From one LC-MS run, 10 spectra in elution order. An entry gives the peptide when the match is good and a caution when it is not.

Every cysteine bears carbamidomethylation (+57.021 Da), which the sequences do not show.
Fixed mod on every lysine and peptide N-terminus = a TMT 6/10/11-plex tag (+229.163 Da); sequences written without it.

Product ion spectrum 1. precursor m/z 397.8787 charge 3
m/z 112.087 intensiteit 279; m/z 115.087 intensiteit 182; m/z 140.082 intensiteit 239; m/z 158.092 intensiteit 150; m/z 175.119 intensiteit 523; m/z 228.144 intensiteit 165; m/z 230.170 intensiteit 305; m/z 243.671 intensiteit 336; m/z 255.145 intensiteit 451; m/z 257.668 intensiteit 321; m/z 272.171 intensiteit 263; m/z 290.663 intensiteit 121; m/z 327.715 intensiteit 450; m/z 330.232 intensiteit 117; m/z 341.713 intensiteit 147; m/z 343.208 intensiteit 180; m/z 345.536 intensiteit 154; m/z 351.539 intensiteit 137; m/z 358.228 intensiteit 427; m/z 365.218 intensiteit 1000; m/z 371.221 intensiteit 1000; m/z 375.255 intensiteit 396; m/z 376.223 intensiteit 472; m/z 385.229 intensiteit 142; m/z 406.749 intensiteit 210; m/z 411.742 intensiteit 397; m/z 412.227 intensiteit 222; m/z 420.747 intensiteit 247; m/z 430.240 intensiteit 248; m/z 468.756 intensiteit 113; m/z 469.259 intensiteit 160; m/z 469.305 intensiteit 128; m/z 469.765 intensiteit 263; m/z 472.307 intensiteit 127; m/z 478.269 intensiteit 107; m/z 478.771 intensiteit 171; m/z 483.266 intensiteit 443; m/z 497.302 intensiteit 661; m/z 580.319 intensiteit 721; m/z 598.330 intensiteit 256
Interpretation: QRPAS(+79.97)APR (0.98)
Elemental formula: C44[13C]4H84N16[15N]O16P
Calculated monoisotopic mass: 1190.6124 Da
Precursor mass error: +1.6 ppm
Matched intensity: 58%
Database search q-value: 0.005
Protein: EML-like second beta-propeller domain-containing protein (CHLRE_06g303400v5, A0A2K3DR49)
Location: 87-94
Order not shown by the fragments: P3-A4
Fragment ions: y1 = 175.119, y2 = 272.171, y3 = 343.208, b1 = 358.228, b2^2 = 257.668, b4^2 = 341.713, y1-NH3 = 158.092, y2-NH3 = 255.145, y4-H3PO4 = 412.227, y5-H3PO4 = 483.266, y6-H3PO4 = 580.319, y6-H3PO4^2 = 290.663, b2-NH3 = 497.302, b5-H3PO4^2 = 376.223, b6-H3PO4^2 = 411.742, a1 = 330.232, precursor-H3PO4^3 = 365.218, immonium R-NH3 = 112.087, tag ion = 230.170

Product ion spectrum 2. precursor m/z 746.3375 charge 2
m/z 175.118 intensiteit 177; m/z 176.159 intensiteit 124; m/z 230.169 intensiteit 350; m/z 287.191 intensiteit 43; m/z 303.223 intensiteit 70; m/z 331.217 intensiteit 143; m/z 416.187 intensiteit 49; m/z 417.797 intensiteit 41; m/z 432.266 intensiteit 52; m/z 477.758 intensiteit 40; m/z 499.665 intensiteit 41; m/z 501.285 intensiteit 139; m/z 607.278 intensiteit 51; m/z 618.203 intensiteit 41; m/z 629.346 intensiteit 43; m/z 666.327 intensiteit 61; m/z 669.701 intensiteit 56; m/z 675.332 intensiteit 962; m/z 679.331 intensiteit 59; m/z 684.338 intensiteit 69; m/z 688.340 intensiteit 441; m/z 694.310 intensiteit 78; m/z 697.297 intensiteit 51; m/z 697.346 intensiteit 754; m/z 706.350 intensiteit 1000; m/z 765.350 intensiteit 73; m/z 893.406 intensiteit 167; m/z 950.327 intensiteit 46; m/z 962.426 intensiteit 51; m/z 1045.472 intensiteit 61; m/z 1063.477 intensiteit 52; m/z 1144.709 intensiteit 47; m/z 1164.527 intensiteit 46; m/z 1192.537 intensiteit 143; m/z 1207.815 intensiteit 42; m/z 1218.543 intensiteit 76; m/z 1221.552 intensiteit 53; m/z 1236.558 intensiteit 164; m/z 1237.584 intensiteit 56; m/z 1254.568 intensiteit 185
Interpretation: TTS(+79.97)GAASSSGGGSR (0.98)
Elemental formula: C51[13C]4H96N18[15N]O27P
Calculated monoisotopic mass: 1490.6565 Da
Precursor mass error: +2.6 ppm
Matched intensity: 36%
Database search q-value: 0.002
Protein: Protein kinase domain-containing protein (CHLRE_13g575300v5, A0A2K3D029)
Location: 706-719
Order not shown by the fragments: G4-A5, S8-S13
Fragment ions: y1 = 175.118, y7 = 607.278, y8 = 694.310, y9 = 765.350, y11 = 893.406, b1 = 331.217, b2 = 432.266, y5-NH3 = 416.187, y12-H3PO4 = 962.426, y13-H3PO4 = 1063.477, b3-H3PO4 = 501.285, b5-H3PO4 = 629.346, a1 = 303.223, precursor-H3PO4^2 = 697.346, tag ion = 230.169

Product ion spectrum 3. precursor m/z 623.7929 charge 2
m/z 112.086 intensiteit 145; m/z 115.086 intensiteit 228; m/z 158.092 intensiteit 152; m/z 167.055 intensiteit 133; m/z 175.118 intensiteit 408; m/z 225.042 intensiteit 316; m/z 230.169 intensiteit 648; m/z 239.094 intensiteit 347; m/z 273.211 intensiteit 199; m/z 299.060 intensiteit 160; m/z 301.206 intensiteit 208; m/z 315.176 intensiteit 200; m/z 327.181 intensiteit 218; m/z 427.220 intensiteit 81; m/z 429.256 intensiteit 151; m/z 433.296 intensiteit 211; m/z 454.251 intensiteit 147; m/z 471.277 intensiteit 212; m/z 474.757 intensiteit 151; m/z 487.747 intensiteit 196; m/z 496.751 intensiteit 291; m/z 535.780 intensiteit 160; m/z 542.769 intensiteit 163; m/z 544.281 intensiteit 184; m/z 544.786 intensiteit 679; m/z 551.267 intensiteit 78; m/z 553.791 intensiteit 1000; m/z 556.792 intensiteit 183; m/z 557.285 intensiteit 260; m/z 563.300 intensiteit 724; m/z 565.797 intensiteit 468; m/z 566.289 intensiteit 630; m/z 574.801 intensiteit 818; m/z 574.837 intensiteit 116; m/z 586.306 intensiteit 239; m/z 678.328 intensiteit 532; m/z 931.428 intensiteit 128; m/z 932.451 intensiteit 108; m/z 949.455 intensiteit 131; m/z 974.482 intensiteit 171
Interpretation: AFDDRGT(+79.97)R (0.85) or something else (0.15)
Elemental formula: C46[13C]4H81N15[15N]O19P
Calculated monoisotopic mass: 1245.5706 Da
Precursor mass error: +0.5 ppm
Matched intensity: 42%
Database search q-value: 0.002
Protein: Uncharacterized protein (CHLRE_14g612250v5, A0A2K3CXB9)
Location: 361-368
Order not shown by the fragments: F2-D3, R5-T7
Fragment ions: y1 = 175.118, b1 = 301.206, b3 = 563.300, b4 = 678.328, y1-NH3 = 158.092, y3-H3PO4 = 315.176, y4-H3PO4 = 471.277, y5-H3PO4 = 586.306, b7-H3PO4 = 974.482, b7-H3PO4^2 = 487.747, a1 = 273.211, precursor-H3PO4^2 = 574.801, immonium R-NH3 = 112.086, tag ion = 230.169

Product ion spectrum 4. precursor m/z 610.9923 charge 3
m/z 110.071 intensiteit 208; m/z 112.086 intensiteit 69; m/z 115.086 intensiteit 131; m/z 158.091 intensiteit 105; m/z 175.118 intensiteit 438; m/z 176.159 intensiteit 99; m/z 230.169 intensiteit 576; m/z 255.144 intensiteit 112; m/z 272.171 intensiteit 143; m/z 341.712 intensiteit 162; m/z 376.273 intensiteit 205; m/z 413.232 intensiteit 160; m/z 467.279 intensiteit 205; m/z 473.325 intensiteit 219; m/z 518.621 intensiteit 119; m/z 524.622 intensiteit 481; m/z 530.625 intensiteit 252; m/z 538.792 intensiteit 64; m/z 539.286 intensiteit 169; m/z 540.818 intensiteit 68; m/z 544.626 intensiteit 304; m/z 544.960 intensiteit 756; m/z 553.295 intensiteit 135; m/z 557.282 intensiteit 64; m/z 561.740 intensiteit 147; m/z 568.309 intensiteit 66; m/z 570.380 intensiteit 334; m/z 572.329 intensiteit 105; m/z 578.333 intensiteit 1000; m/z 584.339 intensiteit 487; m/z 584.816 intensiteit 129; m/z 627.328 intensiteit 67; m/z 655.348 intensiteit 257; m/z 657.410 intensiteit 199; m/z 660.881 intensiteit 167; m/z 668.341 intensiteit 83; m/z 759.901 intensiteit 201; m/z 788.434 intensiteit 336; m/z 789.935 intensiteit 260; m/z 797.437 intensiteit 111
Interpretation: GGS(+79.97)LRHQESPPK (0.95)
Elemental formula: C70[13C]8H130N21[15N]2O25P
Calculated monoisotopic mass: 1829.9555 Da
Precursor mass error: -0.2 ppm
Matched intensity: 37%
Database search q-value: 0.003
Protein: Uncharacterized protein (CHLRE_01g025400v5, A0A2K3E6E5)
Location: 7-18
Order not shown by the fragments: G1-S3, L4-E8
Fragment ions: y1 = 376.273, y2 = 473.325, y3 = 570.380, y4 = 657.410, y9^2 = 660.881, b3-H3PO4 = 413.232, b5-H3PO4^2 = 341.712, b8-H3PO4^2 = 538.792, precursor-H3PO4^3 = 578.333, immonium H = 110.071, immonium R-NH3 = 112.086, tag ion = 230.169

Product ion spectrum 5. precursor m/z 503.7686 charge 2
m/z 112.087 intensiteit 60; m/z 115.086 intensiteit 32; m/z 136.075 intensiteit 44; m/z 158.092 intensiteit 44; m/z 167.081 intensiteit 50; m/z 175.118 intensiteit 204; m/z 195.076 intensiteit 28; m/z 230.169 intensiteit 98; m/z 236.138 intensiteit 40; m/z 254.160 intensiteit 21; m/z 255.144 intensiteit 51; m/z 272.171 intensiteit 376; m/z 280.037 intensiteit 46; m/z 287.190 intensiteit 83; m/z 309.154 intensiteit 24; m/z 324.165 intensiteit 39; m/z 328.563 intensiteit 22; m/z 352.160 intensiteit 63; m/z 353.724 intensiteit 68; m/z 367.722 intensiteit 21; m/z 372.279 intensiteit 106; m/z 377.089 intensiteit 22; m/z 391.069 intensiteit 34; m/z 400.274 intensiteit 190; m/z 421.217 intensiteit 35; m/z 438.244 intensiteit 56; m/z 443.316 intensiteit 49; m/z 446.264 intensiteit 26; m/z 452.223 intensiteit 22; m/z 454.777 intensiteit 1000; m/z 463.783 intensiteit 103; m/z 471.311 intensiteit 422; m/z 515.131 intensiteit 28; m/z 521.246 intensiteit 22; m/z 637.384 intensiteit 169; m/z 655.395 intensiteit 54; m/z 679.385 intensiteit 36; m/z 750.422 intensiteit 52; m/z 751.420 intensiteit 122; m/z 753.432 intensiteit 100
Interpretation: GIAPS(+79.97)PR (0.65) or something else (0.35)
Fragment ions: y1 = 175.118, y2 = 272.171, b1 = 287.190, b2 = 400.274, b3 = 471.311, y1-NH3 = 158.092, y2-H2O = 254.160, y2-NH3 = 255.144, y4-H3PO4 = 438.244, y6-NH3^2 = 352.160, b5-H3PO4 = 637.384, a2 = 372.279, a3 = 443.316, precursor-H3PO4^2 = 454.777, immonium R-NH3 = 112.087, tag ion = 230.169

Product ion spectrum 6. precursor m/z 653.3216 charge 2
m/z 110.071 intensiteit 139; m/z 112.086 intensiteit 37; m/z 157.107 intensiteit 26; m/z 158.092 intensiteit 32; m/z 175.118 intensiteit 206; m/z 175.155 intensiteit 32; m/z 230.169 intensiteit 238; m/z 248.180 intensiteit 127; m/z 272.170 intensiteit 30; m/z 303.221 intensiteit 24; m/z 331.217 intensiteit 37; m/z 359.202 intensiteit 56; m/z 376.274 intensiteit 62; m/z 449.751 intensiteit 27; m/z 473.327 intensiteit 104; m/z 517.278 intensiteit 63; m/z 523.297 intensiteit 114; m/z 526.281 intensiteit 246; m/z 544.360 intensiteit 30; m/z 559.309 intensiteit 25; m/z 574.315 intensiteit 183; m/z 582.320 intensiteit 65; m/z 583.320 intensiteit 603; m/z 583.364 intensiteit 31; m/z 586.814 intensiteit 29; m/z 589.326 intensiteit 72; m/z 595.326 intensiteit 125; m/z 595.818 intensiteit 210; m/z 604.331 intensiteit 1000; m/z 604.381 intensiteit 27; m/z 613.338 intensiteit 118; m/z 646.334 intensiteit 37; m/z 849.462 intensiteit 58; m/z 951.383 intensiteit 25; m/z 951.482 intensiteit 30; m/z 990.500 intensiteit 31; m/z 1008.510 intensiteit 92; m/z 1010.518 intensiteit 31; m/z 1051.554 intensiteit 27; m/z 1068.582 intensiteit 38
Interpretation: no confident match

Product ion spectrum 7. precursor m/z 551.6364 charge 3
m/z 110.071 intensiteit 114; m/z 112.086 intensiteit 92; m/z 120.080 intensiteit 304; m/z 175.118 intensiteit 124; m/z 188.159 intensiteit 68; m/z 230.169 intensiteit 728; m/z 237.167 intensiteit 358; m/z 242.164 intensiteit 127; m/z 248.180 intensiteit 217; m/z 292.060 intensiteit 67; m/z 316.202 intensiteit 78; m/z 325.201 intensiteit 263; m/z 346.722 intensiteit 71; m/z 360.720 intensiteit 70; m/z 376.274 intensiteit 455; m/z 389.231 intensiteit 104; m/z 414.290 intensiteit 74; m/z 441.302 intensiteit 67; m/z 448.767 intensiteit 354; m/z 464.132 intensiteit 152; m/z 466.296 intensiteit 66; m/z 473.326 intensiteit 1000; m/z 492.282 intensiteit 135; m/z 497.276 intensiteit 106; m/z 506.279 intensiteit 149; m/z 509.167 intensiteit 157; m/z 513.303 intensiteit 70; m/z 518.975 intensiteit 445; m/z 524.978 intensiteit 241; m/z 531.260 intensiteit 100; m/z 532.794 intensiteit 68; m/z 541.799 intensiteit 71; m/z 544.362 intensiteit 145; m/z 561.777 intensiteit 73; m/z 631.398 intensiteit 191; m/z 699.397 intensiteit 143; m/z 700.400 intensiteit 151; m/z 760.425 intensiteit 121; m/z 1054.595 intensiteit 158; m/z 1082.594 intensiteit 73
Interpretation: not identified

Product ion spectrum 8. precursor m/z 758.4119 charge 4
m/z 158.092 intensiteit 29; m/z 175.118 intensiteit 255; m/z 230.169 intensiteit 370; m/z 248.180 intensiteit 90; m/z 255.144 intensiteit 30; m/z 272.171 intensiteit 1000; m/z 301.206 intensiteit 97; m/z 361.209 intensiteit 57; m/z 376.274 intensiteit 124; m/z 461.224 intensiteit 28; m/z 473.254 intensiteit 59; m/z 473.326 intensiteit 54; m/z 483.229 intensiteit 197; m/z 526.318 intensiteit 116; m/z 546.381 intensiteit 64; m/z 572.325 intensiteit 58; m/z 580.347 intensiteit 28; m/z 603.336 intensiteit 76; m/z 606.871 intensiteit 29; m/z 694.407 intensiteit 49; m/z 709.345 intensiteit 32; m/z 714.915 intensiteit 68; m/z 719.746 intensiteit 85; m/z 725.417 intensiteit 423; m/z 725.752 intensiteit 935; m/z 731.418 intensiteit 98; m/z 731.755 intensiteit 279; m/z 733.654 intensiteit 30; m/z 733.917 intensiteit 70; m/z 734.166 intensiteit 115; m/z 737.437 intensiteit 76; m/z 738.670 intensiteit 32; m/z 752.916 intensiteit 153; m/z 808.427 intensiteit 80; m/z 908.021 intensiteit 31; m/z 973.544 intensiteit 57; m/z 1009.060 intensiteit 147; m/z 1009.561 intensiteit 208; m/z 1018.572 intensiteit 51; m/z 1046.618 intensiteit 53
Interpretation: QDVPSKVFS(+79.97)PRPSTSAAPYTK (0.80) or something else (0.20)
Fragment ions: y1 = 376.274, y4 = 737.437, y12^2 = 752.916, b2 = 473.254, b3 = 572.325, b7^2 = 606.871, b9-H3PO4^2 = 714.915, precursor-H3PO4^4 = 733.917, tag ion = 230.169, precursor-H3PO4^4 M+1 = 734.166

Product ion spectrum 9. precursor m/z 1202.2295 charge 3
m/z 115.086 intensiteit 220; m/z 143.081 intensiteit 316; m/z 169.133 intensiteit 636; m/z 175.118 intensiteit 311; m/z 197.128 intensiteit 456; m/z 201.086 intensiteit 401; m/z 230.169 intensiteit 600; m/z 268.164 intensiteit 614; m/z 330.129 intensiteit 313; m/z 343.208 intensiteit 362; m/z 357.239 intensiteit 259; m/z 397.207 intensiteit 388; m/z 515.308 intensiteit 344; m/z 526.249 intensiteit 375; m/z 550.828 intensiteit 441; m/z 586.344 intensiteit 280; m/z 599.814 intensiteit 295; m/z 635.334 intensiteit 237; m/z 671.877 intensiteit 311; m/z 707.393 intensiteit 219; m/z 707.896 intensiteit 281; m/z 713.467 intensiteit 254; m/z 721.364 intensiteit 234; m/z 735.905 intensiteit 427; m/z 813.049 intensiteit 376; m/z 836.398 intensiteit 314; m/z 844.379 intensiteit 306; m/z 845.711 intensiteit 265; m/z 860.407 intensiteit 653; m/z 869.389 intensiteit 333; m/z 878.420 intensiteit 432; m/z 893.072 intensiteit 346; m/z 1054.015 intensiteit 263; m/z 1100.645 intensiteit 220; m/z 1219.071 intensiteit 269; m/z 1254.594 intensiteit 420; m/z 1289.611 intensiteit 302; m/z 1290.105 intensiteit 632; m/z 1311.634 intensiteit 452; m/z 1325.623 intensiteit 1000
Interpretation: unknown

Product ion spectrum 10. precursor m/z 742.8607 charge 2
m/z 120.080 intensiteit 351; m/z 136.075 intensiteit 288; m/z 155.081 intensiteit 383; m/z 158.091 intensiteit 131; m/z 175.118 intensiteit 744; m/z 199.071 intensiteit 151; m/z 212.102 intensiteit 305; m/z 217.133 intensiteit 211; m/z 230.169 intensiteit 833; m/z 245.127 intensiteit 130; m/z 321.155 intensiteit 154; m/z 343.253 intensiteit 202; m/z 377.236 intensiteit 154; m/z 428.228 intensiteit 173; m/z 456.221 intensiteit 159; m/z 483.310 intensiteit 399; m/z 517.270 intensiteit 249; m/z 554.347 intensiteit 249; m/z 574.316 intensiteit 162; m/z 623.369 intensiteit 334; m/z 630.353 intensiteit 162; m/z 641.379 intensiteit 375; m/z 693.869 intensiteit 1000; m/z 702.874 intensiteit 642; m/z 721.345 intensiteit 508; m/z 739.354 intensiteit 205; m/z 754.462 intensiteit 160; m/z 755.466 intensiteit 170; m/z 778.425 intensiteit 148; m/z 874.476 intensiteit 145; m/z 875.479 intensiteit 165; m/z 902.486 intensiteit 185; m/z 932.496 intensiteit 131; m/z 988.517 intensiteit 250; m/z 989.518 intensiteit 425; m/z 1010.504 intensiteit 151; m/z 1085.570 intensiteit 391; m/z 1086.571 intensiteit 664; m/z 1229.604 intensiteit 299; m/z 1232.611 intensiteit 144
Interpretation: FQS(+79.97)LGSAFYR (0.75) or FQSLGS(+79.97)AFYR (0.10)
The site of the modification is ambiguous.
Protein: GTP-binding protein YPTC5 (YPTC5, Q39573)
Location: 70-79
Fragment ions (first sequence): y1 = 175.118, b1 = 377.236, y1-NH3 = 158.091, y2-NH3 = 321.155, y9-H3PO4 = 1010.504, b3-H3PO4 = 574.316, b7-H3PO4 = 902.486, precursor-H3PO4^2 = 693.869, immonium F = 120.080, immonium Y = 136.075, tag ion = 230.169

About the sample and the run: Sample origin: Chlamydomonas reinhardtii. Sample conditions: method: TMT 6-plex, Q Exactive Plus. The protein sample was treated with trypsin for digestion. Fragmentation was carried out by HCD.